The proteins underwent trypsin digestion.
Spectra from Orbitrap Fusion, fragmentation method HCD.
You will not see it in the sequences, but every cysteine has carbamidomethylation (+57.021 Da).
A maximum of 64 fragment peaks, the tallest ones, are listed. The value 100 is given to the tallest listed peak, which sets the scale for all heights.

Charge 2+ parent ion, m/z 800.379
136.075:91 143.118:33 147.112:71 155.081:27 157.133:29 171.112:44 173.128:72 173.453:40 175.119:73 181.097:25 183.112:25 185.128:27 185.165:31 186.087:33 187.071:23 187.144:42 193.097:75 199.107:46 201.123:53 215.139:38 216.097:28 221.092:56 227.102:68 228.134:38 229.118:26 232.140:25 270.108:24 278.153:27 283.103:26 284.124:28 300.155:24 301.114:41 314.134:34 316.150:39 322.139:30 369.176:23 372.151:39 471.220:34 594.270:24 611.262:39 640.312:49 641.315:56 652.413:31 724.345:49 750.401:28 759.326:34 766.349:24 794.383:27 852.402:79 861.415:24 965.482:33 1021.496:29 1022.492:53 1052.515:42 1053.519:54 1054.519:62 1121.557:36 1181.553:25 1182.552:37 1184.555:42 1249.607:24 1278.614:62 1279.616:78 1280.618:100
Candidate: GYTPESIQLFCER - 0.99
Elemental formula: C70H106N18O23S | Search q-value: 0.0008 | Observed mass: 1598.743 Da | Residues whose order the peaks leave open: G1-Y2, F10-E12
Annotated peaks: 136.075 (imm. Y), 175.119 (y1), 193.097 (a2), 221.092 (b2), 314.134 (int(PES)), 322.139 (b3), 611.262 (y4), 724.345 (y5), 852.402 (y6), 965.482 (y7), 1052.515 (y8), 1053.519 (y8 iso1), 1054.519 (y8 iso2), 1181.553 (y9), 1278.614 (y10), 1279.616 (y10 iso1), 1280.618 (y10 iso2)